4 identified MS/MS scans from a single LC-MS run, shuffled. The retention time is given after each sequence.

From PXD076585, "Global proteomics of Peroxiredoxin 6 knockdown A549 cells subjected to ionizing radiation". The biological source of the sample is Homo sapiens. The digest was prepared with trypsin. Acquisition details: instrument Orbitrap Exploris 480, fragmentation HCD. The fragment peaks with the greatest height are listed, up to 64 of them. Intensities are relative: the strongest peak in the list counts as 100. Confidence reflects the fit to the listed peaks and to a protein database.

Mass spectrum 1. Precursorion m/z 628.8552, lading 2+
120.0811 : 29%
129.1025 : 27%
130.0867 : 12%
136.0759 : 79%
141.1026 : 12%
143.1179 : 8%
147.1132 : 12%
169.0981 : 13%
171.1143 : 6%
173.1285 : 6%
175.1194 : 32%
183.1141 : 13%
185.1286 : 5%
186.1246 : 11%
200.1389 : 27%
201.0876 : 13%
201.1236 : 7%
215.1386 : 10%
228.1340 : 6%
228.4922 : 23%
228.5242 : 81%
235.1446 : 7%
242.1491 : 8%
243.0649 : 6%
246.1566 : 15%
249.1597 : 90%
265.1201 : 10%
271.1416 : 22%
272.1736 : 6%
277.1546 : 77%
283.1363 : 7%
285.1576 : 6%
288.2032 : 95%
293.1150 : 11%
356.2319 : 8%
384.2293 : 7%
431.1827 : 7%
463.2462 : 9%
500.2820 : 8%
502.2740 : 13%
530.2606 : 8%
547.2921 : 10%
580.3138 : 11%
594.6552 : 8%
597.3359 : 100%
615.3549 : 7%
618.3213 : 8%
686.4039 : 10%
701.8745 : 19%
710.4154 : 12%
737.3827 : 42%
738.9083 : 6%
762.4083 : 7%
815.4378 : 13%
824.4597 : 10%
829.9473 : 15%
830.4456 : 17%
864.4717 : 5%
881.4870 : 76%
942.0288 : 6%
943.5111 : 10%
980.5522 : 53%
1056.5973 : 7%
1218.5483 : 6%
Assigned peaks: {"y1": 175.1194, "y2": 288.2032, "y4": 500.2820, "y5": 597.3359, "y6": 710.4154, "y7": 824.4597, "y8": 881.4870, "y9": 980.5522, "b2": 277.1546, "b5": 547.2921, "y5-NH3": 580.3138, "b5-NH3": 530.2606, "a2": 249.1597, "internal-NL-CO": 200.1389, "internal-NL": 228.1340, "internal-VGN": 271.1416, "internal-GNL": 285.1576, "Imm-Y": 136.0759}
Shortlist:
#1 IYVGNLPPDIR | high
Elution time: 59.2 minutes

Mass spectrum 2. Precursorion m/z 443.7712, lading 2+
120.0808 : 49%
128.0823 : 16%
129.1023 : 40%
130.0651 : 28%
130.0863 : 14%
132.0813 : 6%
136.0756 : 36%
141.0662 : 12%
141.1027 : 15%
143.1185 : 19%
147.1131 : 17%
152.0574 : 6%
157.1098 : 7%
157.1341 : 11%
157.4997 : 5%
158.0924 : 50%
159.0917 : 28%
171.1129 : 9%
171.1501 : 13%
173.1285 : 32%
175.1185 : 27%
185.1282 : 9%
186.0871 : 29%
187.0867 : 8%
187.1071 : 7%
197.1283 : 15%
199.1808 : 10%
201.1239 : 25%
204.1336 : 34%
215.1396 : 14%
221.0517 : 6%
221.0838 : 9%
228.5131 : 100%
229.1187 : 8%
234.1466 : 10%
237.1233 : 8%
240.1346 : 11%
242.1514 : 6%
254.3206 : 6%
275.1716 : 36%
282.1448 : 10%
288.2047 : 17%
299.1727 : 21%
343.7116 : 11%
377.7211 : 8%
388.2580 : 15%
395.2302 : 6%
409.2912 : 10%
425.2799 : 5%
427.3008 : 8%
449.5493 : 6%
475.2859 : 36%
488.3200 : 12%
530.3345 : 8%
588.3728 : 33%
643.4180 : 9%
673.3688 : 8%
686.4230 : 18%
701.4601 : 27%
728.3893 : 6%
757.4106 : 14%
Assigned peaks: {"y1": 147.1131, "y2": 275.1716, "y3": 388.2580, "y4": 475.2859, "y5": 588.3728, "y6": 701.4601, "b2": 186.0871, "b3": 299.1727, "y1-H2O": 129.1023, "y1-NH3": 130.0863, "b3-NH3": 282.1448, "b4-NH3": 395.2302, "a2": 158.0924}
Shortlist:
#1 QGLLSLQK | high
Elution time: 44.0 minutes

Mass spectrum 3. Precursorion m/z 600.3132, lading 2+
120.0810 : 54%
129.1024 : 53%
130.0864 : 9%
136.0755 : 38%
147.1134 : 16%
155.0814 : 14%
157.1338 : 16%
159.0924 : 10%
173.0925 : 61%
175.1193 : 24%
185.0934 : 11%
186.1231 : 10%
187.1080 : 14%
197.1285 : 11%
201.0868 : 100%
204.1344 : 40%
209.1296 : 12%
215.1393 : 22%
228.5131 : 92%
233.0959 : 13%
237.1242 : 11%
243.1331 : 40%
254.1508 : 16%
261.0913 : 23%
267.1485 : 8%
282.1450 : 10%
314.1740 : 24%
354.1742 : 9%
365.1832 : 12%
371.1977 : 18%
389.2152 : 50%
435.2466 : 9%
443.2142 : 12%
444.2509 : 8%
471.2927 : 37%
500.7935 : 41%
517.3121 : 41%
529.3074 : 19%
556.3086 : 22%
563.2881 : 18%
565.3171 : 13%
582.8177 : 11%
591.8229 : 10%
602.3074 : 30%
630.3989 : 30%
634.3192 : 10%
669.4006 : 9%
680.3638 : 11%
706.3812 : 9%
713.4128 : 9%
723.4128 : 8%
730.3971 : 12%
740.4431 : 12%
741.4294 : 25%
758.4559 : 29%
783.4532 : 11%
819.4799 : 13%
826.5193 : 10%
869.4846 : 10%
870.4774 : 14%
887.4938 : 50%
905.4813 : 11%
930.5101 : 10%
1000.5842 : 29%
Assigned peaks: {"y1": 147.1134, "y2": 204.1344, "y5": 529.3074, "b2": 243.1331, "b3": 314.1740, "b4": 443.2142, "b5": 556.3086, "y1-H2O": 129.1024, "y1-NH3": 130.0864, "y2-H2O": 186.1231, "y2-NH3": 187.1080, "a2": 215.1393}
Shortlist:
#1 LEAEIDLDPGK | high
Elution time: 64.2 minutes

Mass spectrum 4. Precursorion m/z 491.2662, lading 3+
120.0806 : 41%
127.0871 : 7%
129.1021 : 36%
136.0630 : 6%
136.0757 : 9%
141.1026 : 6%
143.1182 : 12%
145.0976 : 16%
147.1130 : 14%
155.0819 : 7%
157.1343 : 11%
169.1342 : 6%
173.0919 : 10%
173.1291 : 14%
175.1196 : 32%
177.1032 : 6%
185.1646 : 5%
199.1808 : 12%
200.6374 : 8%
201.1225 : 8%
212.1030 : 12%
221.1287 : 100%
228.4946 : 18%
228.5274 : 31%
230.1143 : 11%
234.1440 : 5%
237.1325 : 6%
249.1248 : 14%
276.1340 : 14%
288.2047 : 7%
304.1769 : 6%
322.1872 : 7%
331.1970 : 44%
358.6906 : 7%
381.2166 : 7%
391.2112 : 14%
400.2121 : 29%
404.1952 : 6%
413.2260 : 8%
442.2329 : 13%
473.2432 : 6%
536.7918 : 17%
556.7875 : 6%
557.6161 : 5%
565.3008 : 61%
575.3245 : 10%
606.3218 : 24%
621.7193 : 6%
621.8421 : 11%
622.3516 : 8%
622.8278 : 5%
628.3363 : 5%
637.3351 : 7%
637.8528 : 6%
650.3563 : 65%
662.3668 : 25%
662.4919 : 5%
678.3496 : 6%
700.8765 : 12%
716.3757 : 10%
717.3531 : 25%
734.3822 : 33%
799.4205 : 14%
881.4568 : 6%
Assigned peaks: {"y1": 175.1196, "y6 2+": 381.2166, "y9 2+": 536.7918, "y10 2+": 565.3008, "y11 2+": 621.8421, "y12 2+": 650.3563, "y13 2+": 700.8765, "b2": 173.0919, "b3": 230.1143, "y10-NH3 2+": 556.7875, "b2-H2O": 155.0819, "b3-H2O": 212.1030, "a2": 145.0976}
Shortlist:
#1 ATGLGPVDRVETTR | high
Elution time: 32.4 minutes